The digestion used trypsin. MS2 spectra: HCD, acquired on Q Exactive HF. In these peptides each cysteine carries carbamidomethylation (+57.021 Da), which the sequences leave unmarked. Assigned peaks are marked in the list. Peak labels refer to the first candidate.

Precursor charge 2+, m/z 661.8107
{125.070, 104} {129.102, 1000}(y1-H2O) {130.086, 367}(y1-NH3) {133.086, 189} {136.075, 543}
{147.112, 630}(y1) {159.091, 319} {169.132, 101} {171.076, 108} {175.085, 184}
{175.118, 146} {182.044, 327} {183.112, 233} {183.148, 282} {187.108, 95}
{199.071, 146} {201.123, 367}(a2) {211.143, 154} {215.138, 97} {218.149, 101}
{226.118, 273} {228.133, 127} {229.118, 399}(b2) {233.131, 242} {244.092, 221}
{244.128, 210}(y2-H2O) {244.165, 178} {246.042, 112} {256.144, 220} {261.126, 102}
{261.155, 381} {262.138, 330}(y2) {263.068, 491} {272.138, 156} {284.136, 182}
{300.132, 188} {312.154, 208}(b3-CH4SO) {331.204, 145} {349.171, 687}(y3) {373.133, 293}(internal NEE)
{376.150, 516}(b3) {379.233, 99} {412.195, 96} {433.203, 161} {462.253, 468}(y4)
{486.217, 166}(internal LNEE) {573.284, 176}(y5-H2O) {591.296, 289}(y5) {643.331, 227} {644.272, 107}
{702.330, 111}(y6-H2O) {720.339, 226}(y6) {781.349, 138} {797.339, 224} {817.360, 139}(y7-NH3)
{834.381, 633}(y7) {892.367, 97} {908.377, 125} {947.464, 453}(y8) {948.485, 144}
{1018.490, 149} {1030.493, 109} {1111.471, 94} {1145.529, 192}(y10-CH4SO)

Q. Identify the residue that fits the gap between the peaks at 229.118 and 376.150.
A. The observed gap, 147.032, agrees with the residue mass of methionine (M) with oxidation, 147.035.

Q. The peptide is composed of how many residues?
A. Residue count: 11.

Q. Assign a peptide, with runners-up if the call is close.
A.
- LDM(ox)LNEELSDK | firm, 99%